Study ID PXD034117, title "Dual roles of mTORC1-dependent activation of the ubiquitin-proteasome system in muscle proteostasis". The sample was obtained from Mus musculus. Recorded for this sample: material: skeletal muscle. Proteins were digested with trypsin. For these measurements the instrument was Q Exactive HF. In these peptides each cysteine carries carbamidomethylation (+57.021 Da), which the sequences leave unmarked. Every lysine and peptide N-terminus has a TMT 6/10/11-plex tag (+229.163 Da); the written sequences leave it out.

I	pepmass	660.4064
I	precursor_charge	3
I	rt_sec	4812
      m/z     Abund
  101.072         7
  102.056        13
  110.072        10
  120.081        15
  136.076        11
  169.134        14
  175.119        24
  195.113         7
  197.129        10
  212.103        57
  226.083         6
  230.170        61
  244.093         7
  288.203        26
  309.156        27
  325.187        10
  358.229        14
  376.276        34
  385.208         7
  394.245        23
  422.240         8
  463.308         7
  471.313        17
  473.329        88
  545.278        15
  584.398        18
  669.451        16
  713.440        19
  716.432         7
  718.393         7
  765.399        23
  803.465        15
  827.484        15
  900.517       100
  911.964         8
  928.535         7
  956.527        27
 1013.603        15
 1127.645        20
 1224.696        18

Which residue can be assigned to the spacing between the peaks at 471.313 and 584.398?
The residue matching the gap of 113.085 is leucine or isoleucine (L/I), residue mass 113.084.

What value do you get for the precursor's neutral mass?
Evaluating 3 × (m/z − 1.00728) gives 1978.197 Da.

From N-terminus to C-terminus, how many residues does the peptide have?
Residues: 13.

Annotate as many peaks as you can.
m/z 101.072: Q immonium
m/z 102.056: E immonium
m/z 230.170: whole tag
m/z 358.229: b1
m/z 376.276: y1
m/z 471.313: b2
m/z 473.329: y2
m/z 584.398: b3
m/z 669.451: y4
m/z 713.440: b4
m/z 827.484: b5
m/z 928.535: a6
m/z 956.527: b6

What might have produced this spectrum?
QILENELQIPVPK
Reliability: very strong, 99%
Other possibilities: none

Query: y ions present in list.
y1, y2 and y4.

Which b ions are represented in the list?
b1, b2, b3, b4, b5 and b6.

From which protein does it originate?
FAS-associated factor 1 (Faf1, P54731), residues 126 to 138.

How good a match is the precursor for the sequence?
Theoretical m/z = 660.4029, thus error = +5.3 ppm.